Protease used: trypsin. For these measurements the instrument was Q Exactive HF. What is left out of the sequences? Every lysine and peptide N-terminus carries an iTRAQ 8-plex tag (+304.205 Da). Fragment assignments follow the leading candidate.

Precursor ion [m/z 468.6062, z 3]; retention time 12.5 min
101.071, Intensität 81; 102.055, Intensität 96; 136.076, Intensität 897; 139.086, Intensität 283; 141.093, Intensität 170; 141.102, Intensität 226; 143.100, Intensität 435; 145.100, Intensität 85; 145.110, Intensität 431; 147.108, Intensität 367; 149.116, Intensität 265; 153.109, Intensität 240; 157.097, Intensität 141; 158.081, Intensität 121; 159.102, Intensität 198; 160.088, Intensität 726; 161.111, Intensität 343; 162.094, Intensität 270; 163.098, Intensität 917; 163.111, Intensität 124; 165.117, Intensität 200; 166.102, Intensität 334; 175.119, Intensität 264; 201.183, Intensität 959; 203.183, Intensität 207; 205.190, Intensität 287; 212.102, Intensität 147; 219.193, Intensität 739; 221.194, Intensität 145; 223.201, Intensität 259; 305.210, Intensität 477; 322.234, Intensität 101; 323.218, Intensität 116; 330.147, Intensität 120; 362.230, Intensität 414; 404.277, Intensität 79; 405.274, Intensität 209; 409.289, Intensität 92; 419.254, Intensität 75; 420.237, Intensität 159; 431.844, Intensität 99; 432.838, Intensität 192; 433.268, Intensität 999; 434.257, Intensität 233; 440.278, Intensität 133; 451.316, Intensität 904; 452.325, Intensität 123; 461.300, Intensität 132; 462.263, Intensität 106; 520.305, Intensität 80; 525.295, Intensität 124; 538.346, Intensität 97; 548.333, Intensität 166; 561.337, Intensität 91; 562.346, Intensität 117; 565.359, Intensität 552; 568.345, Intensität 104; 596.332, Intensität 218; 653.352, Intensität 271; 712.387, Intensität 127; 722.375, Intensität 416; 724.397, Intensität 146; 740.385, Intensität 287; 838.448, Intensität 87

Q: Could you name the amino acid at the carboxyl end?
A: K (lysine).

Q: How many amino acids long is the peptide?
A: The peptide is 8 residues long.

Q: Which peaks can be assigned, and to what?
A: 451.316 = y1 +K, 565.359 = y2 +N, 362.230 = b1 +G, 433.268 = b2 +A, 596.332 = b3 +Y, 653.352 = b4 +G, 740.385 = b5 +S, 548.333 = y2-NH3, 722.375 = b5-H2O, 405.274 = a2, 712.387 = a5, 136.076 = Imm-Y, 305.210 = cleaved tag

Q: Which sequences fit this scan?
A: GAYGSVNK
Chance of being right: 0.99

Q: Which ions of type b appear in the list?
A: b1, b2, b3, b4 and b5.